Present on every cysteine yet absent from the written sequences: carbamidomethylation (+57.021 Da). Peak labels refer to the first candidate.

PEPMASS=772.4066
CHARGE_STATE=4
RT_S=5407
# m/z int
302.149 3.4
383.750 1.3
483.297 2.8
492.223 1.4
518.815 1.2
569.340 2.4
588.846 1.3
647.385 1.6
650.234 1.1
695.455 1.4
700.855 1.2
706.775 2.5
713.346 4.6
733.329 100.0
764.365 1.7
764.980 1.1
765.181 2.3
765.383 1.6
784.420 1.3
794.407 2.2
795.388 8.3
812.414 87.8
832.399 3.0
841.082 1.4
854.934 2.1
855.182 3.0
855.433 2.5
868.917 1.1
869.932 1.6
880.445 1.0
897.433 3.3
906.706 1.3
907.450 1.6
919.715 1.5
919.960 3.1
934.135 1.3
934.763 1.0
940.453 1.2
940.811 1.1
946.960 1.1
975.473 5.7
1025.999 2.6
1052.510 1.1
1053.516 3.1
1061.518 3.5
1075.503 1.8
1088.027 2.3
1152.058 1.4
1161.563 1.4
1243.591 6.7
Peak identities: 868.917 y15++ | 897.433 y16++ | 946.960 y17++ | 975.473 y18++ | 1025.999 y19++ | 1061.518 y20++ | 695.455 b6 | 383.750 b7++ | 483.297 b9++ | 518.815 b10++ | 569.340 b11++ | 647.385 b13++ | 795.388 y14-H2O++ | 1052.510 y20-H2O++ | 1088.027 y21-H2O++ | 1152.058 y22-H2O++ | 588.846 b12-H2O++
Best candidate: RIAIQLAQAATGVGEAEAALEERDKIESF
Chance of being right: 90%
PTMs: none; Formula: C133H220N38O46; Monoisotopic mass: 3085.6044 Da; Bond coverage: 8 of 28; Taxon: Chlamydomonas reinhardtii; Observed mass: 3085.597 Da

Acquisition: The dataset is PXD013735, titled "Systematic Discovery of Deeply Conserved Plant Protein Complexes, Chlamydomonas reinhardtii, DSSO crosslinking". Sample origin: Chlamydomonas reinhardtii. Native lysate fractionated on BioSep SEC-s-4000; fractions crosslinked with 0.5 mM DSSO for 1 h, ultrafiltered, reduced/alkylated, digested with trypsin or chymotrypsin, C18 desalted; Orbitrap Fusion Lumos, 135 min data-dependent MS2 (CID) and MS3 (HCD) crosslink method. Recorded for this sample: run type: fraction series; strain: UTEX 90; material: whole-cell native extract; treatment: DSSO crosslinking (0.5 mM, 1 hour); extract: size exclusion chromatography fraction of native extract; fraction: SEC fraction 19. The digestion used chymotrypsin. For these measurements the instrument was Orbitrap Fusion Lumos and fragmentation was done by CID.